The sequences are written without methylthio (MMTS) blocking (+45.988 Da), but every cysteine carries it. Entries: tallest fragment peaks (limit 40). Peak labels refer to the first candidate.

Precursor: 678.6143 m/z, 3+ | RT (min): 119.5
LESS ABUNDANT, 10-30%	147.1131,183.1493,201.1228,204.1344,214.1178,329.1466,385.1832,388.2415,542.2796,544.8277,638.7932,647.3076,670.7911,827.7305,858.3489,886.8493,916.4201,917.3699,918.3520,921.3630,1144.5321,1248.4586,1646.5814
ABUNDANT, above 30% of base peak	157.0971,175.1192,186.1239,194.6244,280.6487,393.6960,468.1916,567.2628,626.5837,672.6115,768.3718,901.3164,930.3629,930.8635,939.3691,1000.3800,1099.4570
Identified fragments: 157.10 (b2), 175.12 (y1), 194.62 (y3++), 280.65 (y5++), 385.18 (y7-NH3++), 388.24 (y3), 393.70 (y7++), 468.19 (y8++), 542.28 (y5-H2O), 567.26 (y10++), 626.58 (y17+++), 672.61 (precursor-H2O+++), 768.37 (y7-H2O), 858.35 (y15-H2O++), 886.85 (y16-H2O++), 901.32 (b9), 917.37 (y8-H2O), 918.35 (y8-NH3), 921.36 (b18-H2O++), 930.36 (b18++), 930.86 (y17-NH3++), 939.37 (y17++), 1000.38 (b10), 1099.46 (b11), 1248.46 (b12), 1646.58 (b16)
Best candidate: GVSGSCNIDVVCPEGDGRR, carrying a sodium ion in place of a proton (+21.982 Da) at an undetermined site
Certainty: uncertain, 40%
Close rivals: something unlisted, uncertain, 60%

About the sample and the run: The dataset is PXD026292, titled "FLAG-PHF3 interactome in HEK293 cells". The sample was obtained from Homo sapiens. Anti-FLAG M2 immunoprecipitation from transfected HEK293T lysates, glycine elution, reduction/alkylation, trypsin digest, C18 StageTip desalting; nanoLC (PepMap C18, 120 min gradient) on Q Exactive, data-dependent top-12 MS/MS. Sample details: strain: HEK293T; material: cells (anti-FLAG immunoprecipitate); treatment: empty vector control; time: 48 h after transfection; extract: glycine eluate, trypsin digest. Digestion was done with trypsin. Instrument: Q Exactive; fragmentation: HCD.